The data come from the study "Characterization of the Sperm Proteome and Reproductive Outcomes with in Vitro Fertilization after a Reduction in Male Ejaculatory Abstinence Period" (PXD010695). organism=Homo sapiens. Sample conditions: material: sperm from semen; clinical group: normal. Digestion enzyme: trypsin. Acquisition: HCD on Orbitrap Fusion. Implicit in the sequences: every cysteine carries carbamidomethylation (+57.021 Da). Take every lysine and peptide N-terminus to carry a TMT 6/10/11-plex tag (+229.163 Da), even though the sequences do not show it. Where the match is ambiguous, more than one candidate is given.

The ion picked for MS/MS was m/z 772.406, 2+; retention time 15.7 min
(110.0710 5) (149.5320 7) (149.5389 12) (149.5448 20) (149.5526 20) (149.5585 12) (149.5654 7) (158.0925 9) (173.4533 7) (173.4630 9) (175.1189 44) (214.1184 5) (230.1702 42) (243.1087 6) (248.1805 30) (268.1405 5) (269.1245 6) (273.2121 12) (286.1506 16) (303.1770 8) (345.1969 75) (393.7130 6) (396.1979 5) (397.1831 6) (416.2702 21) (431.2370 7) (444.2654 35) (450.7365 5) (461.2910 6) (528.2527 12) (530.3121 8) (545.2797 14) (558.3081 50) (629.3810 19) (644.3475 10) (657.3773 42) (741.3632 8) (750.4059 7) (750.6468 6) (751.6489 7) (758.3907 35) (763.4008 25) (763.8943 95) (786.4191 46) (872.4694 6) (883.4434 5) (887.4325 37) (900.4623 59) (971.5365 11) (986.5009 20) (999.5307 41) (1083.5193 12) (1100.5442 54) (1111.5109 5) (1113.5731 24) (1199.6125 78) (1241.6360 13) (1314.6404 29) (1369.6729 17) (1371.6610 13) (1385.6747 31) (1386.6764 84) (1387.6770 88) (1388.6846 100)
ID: DVNVENVNQQR
Match probability: 0.99
Runners-up: none
Modified residues: only the fixed ones
Bonds covered: 10 of 10
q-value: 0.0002
Protein match: Microsomal triglyceride transfer protein large subunit (MTTP, P55157)
Taxon: Homo sapiens
Neutral mass: 1542.797 Da
Order not fixed by the main ion series: none
Assigned peaks:
- y(1), 175.1189
- y(2), 303.1770
- y(3), 431.2370
- y(4), 545.2797
- y(5), 644.3475
- y(6), 758.3907
- y(7), 887.4325
- y(8), 986.5009
- y(9), 1100.5442
- y(10), 1199.6125
- b(1), 345.1969
- b(2), 444.2654
- b(3), 558.3081
- b(4), 657.3773
- b(5), 786.4191
- b(6), 900.4623
- b(7), 999.5307
- b(8), 1113.5731
- b(9), 1241.6360
- y(1)-NH3, 158.0925
- y(2)-NH3, 286.1506
- y(4)-NH3, 528.2527
- y(6)-NH3, 741.3632
- y(9)-NH3, 1083.5193
- b(6)-NH3, 883.4434
- a(2), 416.2702
- a(3), 530.3121
- a(4), 629.3810
- a(6), 872.4694
- a(7), 971.5365
- prec-H2O²⁺, 763.4008
- prec-NH3²⁺, 763.8943
- int(VN), 214.1184
- int(NQ), 243.1087
- tag ion, 230.1702